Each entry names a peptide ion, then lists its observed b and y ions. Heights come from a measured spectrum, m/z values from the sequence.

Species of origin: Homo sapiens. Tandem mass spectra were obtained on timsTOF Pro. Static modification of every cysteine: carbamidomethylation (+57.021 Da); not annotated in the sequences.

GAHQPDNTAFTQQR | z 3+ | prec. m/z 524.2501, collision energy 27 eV
394.183 130 b4
411.180 218 b8++
431.236 117 y3
532.284 265 y4
679.352 999 y5
720.306 176 b7
750.389 229 y6
821.354 66 b8
851.437 123 y7
892.391 87 b9
965.480 15 y8

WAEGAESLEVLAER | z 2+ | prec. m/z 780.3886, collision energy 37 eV
387.166 719 b3
488.283 789 y4
587.351 780 y5
716.394 333 y6
829.478 999 y7
844.384 762 b8
916.510 780 y8
1045.552 508 y9
1116.589 464 y10
1173.611 430 y11
1256.616 692 b12
1302.654 596 y12
1373.691 491 y13

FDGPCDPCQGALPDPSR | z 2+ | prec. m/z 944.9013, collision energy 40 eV
571.283 559 y5
684.367 999 y6
692.234 629 b6
755.405 669 y7
812.426 180 y8
1077.376 789 b9
1197.568 769 y11
1312.595 729 y12
1318.519 430 b12
1530.599 809 b14

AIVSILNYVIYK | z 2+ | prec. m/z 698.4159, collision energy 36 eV
284.197 999 b3
371.229 410 b4
522.329 410 y4
597.397 289 b6
685.392 405 y5
799.435 405 y6
912.519 452 y7
1025.603 442 y8
1112.635 494 y9
1211.703 447 y10

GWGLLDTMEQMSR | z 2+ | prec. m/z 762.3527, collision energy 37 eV
301.130 710 b3
414.214 431 b4
521.250 100 y4
650.293 789 y5
743.372 484 b7
781.333 641 y6
874.413 436 b8
882.381 999 y7
997.408 836 y8
1110.492 310 y9
1280.597 400 y11

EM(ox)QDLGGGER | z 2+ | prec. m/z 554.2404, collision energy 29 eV
405.144 469 b3
418.204 287 y4
475.226 999 y5
588.310 651 y6
703.337 684 y7
831.396 464 y8

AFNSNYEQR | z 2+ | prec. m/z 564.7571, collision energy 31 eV
219.113 894 b2
303.178 447 y2
432.220 929 y3
595.283 605 y4
697.294 543 b6
709.326 780 y5
796.358 999 y6
910.401 403 y7

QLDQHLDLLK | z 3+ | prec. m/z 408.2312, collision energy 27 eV
260.197 591 y2
357.177 661 b3
369.729 915 y6++
373.281 872 y3
488.308 528 y4
601.392 999 y5
735.378 366 b6
738.451 795 y6

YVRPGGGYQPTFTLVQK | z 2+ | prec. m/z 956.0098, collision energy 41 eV
374.240 743 y3
573.314 999 b5
588.372 735 y5
735.440 322 y6
850.421 495 b8
933.540 636 y8
978.479 776 b9
1537.780 652 b14
1636.848 396 b15